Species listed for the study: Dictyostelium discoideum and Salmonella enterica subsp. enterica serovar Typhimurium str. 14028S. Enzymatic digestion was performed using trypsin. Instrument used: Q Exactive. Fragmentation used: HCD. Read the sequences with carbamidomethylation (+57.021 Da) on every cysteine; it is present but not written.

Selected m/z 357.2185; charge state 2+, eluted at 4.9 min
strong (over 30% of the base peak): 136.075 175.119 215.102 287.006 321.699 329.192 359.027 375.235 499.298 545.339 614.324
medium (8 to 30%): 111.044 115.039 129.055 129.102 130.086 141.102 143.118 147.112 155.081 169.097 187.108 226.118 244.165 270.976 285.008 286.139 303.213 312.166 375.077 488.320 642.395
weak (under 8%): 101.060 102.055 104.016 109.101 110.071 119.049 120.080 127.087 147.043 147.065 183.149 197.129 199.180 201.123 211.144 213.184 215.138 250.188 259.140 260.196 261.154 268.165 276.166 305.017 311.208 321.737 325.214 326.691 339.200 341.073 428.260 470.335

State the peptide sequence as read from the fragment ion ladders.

The 2+ precursor ion, m/z 357.2185, has neutral mass 712.422 Da.

Starting from water plus a proton (19.018), the y series reads from the C-terminus:
y1 175.119: +156.101 = R
y2 276.166: +101.047 = T
y3 375.235: +99.069 = V
y4 488.320: +113.085 = L/I
y5 545.339: +57.019 = G
y6 642.395: +97.056 = P
Step from the final y ion to the whole peptide (MH+): 71.03 = A

Starting from a proton (1.007), the b series reads from the N-terminus:
b2 169.097: +168.090 = a gap that may be A + P (this step gives no order)
b3 226.118: +57.021 = G
b4 339.200: +113.082 = L/I
From: last b ion; to: whole peptide (MH+ - H2O); difference: 356.22 = an unread stretch

With a calculated mass of 712.423 Da, APGIVTR is the matched peptide. These steps cannot tell L from I.

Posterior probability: 99%
Labelled peaks: 321.699 [y6^2+], 545.339 [y5], 175.119 [y1], 375.235 [y3], 141.102 [a2], 169.097 [b2], 488.320 [y4], 642.395 [y6], 226.118 [b3], 276.166 [y2], 268.165 [internal PGI], 259.140 [y2-NH3], 339.200 [b4], 311.208 [a4]